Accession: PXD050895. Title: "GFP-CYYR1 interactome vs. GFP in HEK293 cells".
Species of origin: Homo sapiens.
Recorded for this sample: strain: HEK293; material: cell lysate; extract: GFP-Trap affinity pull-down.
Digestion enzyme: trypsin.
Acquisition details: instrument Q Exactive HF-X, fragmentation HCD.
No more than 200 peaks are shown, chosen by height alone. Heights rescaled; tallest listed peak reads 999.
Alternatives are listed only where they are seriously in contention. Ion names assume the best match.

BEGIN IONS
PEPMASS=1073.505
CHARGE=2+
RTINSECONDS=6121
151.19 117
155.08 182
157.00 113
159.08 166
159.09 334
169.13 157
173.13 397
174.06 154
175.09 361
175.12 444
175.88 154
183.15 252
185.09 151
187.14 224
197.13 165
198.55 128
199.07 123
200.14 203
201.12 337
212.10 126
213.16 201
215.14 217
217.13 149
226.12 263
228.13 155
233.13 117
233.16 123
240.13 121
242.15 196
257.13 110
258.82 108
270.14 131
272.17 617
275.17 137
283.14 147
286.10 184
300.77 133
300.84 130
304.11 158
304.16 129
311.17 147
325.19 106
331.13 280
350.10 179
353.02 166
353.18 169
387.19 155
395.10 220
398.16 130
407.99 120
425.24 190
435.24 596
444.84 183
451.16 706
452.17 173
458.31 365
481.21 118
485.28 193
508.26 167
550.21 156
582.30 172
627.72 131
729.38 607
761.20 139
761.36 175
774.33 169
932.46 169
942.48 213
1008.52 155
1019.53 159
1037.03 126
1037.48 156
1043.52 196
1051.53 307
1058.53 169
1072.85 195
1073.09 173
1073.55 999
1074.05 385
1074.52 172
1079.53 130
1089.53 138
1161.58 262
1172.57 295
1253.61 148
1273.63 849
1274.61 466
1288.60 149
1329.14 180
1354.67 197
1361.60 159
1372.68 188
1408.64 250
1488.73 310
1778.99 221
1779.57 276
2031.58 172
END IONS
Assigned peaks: 175.12 (y1+ +R); 272.17 (y2+ +P); 435.24 (y3+ +Y); 582.30 (y4+ +F); 729.38 (y5+ +F); 942.48 (y7+ +NV); 1043.52 (y8+ +T); 1172.57 (y9+ +E); 1273.63 (y10+ +T); 1372.68 (y11+ +V); 425.24 (b4+); 774.33 (b7+ +SM[Oxidation]D); 1354.67 (y11-H2O+); 197.13 (a2+); 350.10 (SM[Oxidation]D internal); 508.26 (NVFF internal)
Rank 1: [Gln->pyro-Glu]-QLVTSM[Oxidation]DVTETNVFFYPR (probable, 90%)
Modifications: cyclisation to pyroglutamate on the N-terminus and oxidation on M6; Formula: C97H144N22O31S; Calculated mass: 2145.0089 Da; Explained intensity: 24%; Cleavages seen: 11 of 17; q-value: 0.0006; Organism: Homo sapiens; Precursor neutral mass: 2144.995 Da